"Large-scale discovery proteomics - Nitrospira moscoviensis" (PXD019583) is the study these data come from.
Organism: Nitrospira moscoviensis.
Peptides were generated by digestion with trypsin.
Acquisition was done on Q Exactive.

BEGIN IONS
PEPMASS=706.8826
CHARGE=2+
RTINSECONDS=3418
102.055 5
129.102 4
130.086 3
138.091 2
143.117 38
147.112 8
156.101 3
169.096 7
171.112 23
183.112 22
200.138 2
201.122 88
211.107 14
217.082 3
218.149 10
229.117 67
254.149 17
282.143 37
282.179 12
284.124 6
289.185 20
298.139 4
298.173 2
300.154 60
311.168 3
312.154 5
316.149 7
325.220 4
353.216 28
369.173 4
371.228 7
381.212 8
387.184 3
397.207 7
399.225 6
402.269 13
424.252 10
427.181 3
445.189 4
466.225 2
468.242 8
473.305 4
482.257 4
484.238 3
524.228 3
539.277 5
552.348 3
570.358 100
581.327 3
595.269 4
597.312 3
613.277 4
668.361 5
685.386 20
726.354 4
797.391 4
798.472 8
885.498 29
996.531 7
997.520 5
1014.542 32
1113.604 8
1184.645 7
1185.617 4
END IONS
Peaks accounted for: y(1) +K = 147.11, y(2) +A = 218.15, y(3) +A = 289.19, y(4) +L = 402.27, y(5) +A = 473.31, y(6) +P = 570.36, y(7) +D = 685.39, y(8) +I = 798.47, y(9) +S = 885.50, y(10) +E = 1014.54, y(11) +V = 1113.60, y(12) +A = 1184.65, b(2) +EV = 229.12, b(3) +A = 300.15, b(4) +V = 399.23, y(1)-18 = 129.10, y(1)-17 = 130.09, y(2)-18 = 200.14, y(7)-17 = 668.36, y(10)-18 = 996.53, y(10)-17 = 997.52, b(2)-18 = 211.11, b(3)-18 = 282.14, b(4)-18 = 381.21, a(1) = 102.06, a(2) = 201.12, a(4) = 371.23, VA-28 internal = 143.12, PA internal = 169.10, VA internal = 171.11, ES internal = 217.08, PAL internal = 282.18, DPA internal = 284.12, VES-18 internal = 298.14, VES internal = 316.15, PALA internal = 353.22, AVES internal = 387.18, IDPA internal = 397.21, PALAA internal = 424.25, ESID internal = 445.19
Proposed peptide: EVAVESIDPALAAK
Match probability: 0.99
Chemical formula: C62H105N15O22
Error: -3.7 ppm
Intensity explained: 86%
Backbone bonds with an ion: 12 of 13
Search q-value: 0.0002
Protein match: Polyribonucleotide nucleotidyltransferase (pnp, A0A0K2GJQ2)
Position in protein: 230-243
Protein's organism: Nitrospira moscoviensis
Neutral mass: 1411.751 Da
Stretches of unproven order: E1-V2